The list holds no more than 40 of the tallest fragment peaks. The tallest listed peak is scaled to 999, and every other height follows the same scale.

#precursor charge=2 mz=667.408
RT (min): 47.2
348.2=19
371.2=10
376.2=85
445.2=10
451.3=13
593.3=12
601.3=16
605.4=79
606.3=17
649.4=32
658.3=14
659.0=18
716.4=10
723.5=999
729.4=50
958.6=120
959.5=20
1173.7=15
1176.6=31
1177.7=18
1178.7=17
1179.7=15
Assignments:
958.6 y6+
376.2 b1+
605.4 y3+
729.4 b4+
959.5 y6+ isotope
348.2 a1+
606.3 y3+ isotope
601.3 b3+
451.3 y1+
Peptide call: (tmtpro)-APQQPGK(tmtpro) (95%)
Modified residues: a TMTpro tag on the N-terminus and a TMTpro tag on K7
Elemental formula: C47[13C]14H102N12[15N]4O16
Monoisotopic mass: 1332.8011 Da
Explained intensity: 26%
Backbone bonds with an ion: 4 of 6
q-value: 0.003
Protein match: Msx2-interacting protein (SPEN, Q96T58)
Protein positions: 3225-3231
Species: Homo sapiens
Precursor neutral mass: 1332.801 Da

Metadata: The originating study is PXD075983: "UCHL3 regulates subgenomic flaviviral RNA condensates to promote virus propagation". This sample is of Homo sapiens origin. Experimental condition: strain: HEK293; material: streptavidin pulldown of cell lysate; extract: biotinylated proteins (BASU proximity labelling, streptavidin enrichment); mixed conditions: ZIKV sfRNA-BoxB or control RNA motif, Zika virus or mock infection. Proteolysis: trypsin. Run on Q Exactive HF, fragmented with CID. MS2 resolution: low (0.5 m/z tolerance).